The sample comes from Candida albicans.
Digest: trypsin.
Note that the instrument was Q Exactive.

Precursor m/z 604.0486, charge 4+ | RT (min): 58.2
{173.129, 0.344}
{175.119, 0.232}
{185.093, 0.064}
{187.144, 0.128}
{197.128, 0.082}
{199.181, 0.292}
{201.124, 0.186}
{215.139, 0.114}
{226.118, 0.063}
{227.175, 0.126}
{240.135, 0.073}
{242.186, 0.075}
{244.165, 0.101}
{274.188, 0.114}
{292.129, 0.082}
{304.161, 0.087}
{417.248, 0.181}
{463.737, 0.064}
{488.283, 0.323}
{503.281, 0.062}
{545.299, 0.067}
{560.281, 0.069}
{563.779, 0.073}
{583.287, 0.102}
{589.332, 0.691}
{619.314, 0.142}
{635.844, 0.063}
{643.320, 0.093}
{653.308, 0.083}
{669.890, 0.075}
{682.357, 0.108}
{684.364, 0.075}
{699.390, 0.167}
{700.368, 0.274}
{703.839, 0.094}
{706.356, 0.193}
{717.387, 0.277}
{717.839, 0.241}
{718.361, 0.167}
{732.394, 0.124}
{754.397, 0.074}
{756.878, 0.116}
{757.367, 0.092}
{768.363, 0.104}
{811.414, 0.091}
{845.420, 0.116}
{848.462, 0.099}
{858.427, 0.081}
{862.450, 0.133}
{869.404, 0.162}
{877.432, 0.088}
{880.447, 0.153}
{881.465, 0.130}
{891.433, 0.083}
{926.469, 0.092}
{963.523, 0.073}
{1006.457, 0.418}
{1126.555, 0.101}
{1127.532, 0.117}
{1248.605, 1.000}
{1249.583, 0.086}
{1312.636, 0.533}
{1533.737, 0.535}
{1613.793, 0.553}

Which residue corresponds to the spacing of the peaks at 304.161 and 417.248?
The spacing of 113.087 matches leucine or isoleucine (L/I), whose residue mass is 113.084.

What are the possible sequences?
KLDGDNPEHIEWVYQTALER
Certainty: very high, 99%

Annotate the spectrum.
y1 at 175.12, b2 at 242.19, internal-YQ at 292.13, y2 at 304.16, y3 at 417.25, y4 at 488.28, b10^2+ at 560.28, y5 at 589.33, y6-H2O at 699.39, y6-NH3 at 700.37, y6 at 717.39, b12^2+ at 717.84, y7-H2O at 862.45, b8 at 869.40, y14-NH3^2+ at 877.43, y7 at 880.45, b9 at 1006.46, b11 at 1248.61, b13 at 1533.74

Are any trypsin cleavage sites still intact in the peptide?
1 found, after K1.